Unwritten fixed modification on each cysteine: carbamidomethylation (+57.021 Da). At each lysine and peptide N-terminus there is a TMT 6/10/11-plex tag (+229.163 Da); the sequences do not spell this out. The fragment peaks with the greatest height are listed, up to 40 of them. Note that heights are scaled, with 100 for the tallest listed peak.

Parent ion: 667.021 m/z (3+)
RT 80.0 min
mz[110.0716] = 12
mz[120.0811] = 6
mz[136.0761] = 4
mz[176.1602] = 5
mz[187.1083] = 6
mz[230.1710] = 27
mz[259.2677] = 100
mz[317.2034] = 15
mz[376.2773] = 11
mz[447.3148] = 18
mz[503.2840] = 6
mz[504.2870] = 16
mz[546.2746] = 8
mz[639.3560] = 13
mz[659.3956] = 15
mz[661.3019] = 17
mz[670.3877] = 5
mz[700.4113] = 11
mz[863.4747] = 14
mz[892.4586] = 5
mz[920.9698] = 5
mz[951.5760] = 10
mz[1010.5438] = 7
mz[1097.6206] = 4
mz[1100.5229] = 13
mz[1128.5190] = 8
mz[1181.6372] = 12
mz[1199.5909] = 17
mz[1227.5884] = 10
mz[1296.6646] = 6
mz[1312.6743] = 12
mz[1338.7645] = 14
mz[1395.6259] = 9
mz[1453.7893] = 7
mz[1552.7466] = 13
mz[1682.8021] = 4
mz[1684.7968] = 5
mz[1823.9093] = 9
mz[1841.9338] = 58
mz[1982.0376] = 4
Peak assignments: none made
Likeliest peptide: none found

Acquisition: The sample under study is from Bacillus subtilis PY79. The protease here was trypsin. For these measurements the instrument was Orbitrap Fusion.